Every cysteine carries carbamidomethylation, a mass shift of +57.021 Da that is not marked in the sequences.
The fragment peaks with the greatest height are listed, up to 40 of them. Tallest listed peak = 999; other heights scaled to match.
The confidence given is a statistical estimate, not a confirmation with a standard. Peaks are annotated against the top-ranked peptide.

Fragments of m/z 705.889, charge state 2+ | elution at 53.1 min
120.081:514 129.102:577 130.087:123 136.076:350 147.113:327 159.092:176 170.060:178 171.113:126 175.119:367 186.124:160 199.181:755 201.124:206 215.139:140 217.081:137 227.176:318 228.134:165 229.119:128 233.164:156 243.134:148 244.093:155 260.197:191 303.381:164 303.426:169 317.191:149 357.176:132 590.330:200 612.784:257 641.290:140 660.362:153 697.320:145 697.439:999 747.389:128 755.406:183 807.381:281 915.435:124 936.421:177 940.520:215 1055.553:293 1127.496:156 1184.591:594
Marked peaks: y1 175.119, y3 317.191, y7 697.439, y9 940.520, y10 1055.553, y11 1184.591, b2 227.176, a2 199.181
Peptide candidates:
  LIEDNEPALVAAR | very likely
Modifications: none; Chemical formula: C61H103N17O21; Explained intensity: 37%; Source protein: FAS-associated factor 2-B (faf2-b, A0A2B4SWP3); Taxon: Stylophora pistillata; Observed mass: 1409.763 Da; Stretches of unproven order: N5-E6, P7-V10

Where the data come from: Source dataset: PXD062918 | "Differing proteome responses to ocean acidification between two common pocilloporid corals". The sample originates from Stylophora pistillata. Recorded for this sample: material: whole body tissue; treatment: seawater pCO2 ~480 ppm (control); time: 62 days; medium: seawater at 28 C; method: Q Exactive HF, label-free. The digest was prepared with trypsin. Ion dissociation was performed by HCD.